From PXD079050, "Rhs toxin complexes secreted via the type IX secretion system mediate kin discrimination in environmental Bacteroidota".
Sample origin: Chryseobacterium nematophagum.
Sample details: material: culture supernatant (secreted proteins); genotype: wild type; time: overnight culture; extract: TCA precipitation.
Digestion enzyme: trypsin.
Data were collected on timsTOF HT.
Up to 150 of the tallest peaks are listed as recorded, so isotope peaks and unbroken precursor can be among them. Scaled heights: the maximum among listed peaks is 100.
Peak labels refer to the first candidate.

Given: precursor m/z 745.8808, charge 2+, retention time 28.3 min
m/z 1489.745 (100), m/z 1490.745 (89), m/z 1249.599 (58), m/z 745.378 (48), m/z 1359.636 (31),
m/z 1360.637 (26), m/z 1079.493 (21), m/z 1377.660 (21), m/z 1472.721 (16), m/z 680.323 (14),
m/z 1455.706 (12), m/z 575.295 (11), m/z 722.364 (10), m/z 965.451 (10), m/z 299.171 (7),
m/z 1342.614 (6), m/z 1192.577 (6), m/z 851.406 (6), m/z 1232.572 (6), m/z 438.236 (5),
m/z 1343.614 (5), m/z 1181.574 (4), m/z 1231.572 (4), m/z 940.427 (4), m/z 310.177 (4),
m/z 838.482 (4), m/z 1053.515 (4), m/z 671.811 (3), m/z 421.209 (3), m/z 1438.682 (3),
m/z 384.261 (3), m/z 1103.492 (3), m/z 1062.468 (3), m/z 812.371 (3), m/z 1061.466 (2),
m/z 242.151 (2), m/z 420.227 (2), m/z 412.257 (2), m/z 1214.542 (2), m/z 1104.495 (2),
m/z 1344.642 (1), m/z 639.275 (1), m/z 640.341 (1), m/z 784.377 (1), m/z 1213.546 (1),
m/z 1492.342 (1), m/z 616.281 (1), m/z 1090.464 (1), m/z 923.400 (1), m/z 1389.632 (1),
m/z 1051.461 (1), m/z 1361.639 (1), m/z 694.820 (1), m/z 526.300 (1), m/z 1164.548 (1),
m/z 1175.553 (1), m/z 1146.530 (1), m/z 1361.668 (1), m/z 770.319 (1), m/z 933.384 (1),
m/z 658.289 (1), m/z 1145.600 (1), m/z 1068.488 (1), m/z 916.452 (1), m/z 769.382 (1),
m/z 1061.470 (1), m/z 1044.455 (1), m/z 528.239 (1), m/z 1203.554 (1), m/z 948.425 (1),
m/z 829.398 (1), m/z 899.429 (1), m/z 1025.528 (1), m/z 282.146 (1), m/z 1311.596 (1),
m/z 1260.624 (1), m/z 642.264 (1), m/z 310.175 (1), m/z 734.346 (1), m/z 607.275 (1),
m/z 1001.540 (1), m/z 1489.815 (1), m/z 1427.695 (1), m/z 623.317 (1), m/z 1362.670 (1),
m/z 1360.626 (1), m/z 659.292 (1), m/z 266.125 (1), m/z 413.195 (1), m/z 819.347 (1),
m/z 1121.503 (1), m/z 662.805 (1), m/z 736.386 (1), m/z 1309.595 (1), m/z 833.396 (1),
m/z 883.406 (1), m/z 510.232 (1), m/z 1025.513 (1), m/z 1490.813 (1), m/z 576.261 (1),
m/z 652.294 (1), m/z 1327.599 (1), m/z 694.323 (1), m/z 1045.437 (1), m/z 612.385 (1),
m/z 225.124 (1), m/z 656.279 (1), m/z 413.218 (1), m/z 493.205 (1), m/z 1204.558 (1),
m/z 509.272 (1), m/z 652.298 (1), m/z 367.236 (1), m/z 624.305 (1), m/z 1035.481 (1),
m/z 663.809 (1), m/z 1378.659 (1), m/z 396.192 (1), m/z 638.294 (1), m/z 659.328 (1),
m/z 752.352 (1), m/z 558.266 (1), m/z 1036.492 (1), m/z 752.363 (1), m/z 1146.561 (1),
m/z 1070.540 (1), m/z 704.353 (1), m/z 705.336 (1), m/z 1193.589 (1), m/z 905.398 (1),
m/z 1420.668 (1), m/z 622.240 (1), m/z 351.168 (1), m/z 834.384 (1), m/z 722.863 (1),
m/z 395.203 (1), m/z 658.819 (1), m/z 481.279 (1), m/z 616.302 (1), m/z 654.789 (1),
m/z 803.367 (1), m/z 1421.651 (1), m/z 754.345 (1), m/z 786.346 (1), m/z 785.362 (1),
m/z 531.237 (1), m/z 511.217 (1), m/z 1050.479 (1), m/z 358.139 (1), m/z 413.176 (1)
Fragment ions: 310.177 -> y2 +YK, 438.236 -> y3 +Q, 575.295 -> y4 +H, 722.364 -> y5 +F, 851.406 -> y6 +E, 965.451 -> y7 +N, 1079.493 -> y8 +N, 1192.577 -> y9 +L, 1249.599 -> y10 +G, 1377.660 -> y11 +Q, 242.151 -> b2 +IQ, 299.171 -> b3 +G, 412.257 -> b4 +L, 526.300 -> b5 +N, 640.341 -> b6 +N, 769.382 -> b7 +E, 916.452 -> b8 +F, 1053.515 -> b9 +H, 1181.574 -> b10 +Q, 1344.642 -> b11 +Y, 420.227 -> y3-H2O, 421.209 -> y3-NH3, 558.266 -> y4-NH3, 705.336 -> y5-NH3, 833.396 -> y6-H2O, 834.384 -> y6-NH3, 948.425 -> y7-NH3, 1062.468 -> y8-NH3, 1175.553 -> y9-NH3, 1232.572 -> y10-NH3, 616.302 -> y10-H2O^2, 1359.636 -> y11-H2O, 680.323 -> y11-H2O^2, 225.124 -> b2-NH3, 282.146 -> b3-NH3, 509.272 -> b5-NH3, 623.317 -> b6-NH3, 752.363 -> b7-NH3, 899.429 -> b8-NH3, 1164.548 -> b10-NH3, 1327.599 -> b11-NH3, 384.261 -> a4, 1025.513 -> a9, 1490.745 -> p, 266.125 -> internal-HQ, 358.139 -> internal-NNE, 413.195 -> internal-FHQ, 413.218 -> internal-QGLN, 576.261 -> internal-FHQY, 1193.589 -> y9 isotope, 1360.637 -> y11-H2O isotope, 1361.639 -> y11-H2O 2nd isotope, 1378.659 -> y11 isotope
Ranking:
1. IQGLNNEFHQYK, probability 99%
Chemical formula: C67H99N19O20; Theoretical neutral mass: 1489.7314 Da; Mass error: +10.5 ppm; Share of listed intensity explained: 58%; Bonds covered: 11 of 11; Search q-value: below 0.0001; From protein: DUF3472 domain-containing protein (D1632_14290, A0A3M7LB49); Position in protein: 491-502; Stretches of unproven order: none
Further peaks fit a co-eluting peptide: KTDGSYPEGVLAPR (2+), giving 612.385 -> y6, 652.294 -> b6, 838.482 -> y8, 1001.540 -> y9, 1145.600 -> y11, 1260.624 -> y12, 1361.668 -> y13